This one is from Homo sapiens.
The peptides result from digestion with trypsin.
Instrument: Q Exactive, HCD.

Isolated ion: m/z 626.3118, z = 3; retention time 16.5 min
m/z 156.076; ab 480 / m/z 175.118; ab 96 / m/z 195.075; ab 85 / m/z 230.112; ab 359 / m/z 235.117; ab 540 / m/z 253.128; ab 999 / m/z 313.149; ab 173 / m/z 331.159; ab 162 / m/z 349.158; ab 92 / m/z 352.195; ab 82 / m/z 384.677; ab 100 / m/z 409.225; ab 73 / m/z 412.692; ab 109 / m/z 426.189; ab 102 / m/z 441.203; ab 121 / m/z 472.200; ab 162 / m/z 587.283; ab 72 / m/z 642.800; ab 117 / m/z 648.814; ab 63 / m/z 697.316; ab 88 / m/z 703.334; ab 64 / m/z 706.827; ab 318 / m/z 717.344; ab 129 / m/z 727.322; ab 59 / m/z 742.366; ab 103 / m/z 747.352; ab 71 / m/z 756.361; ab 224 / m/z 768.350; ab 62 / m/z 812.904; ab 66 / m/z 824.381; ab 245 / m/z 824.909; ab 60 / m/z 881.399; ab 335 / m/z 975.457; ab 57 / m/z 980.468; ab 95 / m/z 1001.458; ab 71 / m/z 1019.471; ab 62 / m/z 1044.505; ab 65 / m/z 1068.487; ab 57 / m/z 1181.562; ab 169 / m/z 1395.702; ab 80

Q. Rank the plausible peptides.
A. TQTIHSTYSHQQVIPH
Conf.: very high, 99%

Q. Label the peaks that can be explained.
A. y1 at 156.076, b2 at 230.112, y2-H2O at 235.117, y2 at 253.128, b3-H2O at 313.149, b3 at 331.159, internal-TIH at 352.195, b11++ at 642.800, y11++ at 648.814, b12++ at 706.827, y12++ at 717.344, b13-H2O++ at 747.352, b13++ at 756.361, b14++ at 812.904, b9-H2O at 1001.458, b9 at 1019.471

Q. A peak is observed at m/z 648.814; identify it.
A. The ion y11++ accounts for m/z 648.814: the last 11 residues (STYSHQQVIPH), charge 2+.

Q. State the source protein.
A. Latent-transforming growth factor beta-binding protein 1 (LTBP1, Q14766), residues 531 to 546.